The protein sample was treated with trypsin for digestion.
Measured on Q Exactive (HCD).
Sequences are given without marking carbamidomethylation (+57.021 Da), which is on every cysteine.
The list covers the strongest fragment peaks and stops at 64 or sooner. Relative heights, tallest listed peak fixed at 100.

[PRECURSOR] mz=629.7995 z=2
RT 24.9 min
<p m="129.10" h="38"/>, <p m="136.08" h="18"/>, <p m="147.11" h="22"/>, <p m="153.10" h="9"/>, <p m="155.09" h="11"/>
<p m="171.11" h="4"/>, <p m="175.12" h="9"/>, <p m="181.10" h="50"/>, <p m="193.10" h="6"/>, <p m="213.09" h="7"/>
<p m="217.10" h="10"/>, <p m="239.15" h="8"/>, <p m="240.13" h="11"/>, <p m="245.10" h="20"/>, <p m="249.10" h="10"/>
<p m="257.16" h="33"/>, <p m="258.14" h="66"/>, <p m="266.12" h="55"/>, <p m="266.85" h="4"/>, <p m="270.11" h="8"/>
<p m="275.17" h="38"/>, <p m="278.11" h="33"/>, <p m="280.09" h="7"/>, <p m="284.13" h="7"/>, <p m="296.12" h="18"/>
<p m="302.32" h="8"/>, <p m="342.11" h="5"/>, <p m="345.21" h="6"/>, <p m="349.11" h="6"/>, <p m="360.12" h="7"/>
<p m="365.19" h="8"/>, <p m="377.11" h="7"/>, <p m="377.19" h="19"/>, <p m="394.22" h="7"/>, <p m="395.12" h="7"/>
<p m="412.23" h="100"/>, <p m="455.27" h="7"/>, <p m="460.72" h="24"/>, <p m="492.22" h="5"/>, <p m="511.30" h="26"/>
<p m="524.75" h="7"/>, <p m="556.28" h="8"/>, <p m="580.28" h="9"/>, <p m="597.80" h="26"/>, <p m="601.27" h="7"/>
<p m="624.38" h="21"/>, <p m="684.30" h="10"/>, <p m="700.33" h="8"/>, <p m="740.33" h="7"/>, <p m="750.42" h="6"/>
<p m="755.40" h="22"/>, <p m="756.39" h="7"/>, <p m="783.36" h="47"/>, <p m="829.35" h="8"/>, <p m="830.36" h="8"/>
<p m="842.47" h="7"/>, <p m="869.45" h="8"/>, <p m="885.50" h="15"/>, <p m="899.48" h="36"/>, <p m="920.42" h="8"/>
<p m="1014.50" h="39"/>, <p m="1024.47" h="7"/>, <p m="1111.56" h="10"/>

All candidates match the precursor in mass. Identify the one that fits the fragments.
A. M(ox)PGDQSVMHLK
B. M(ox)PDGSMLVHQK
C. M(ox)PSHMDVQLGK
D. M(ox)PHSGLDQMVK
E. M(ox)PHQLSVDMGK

Answer: B (M(ox)PDGSMLVHQK).

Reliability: 99%
Assigned peaks:
129.10: y1-H2O+
147.11: y1+
181.10: b2-CH4SO+
217.10: a2+
245.10: b2+
257.16: y2-H2O+
258.14: y2-NH3+
270.11: int PDG
275.17: y2+
296.12: b3-CH4SO+
342.11: b3-H2O+
360.12: b3+
365.19: int VHQ
394.22: y3-H2O+
412.23: y3+
511.30: y4+
556.28: y10++
597.80: precursor-CH4SO++
601.27: int PDGSML
624.38: y5+
684.30: b7-CH4SO+
783.36: b8-CH4SO+
829.35: b8-H2O+
830.36: b8-H2O+ isotope
899.48: y8+
1014.50: y9+
1111.56: y10+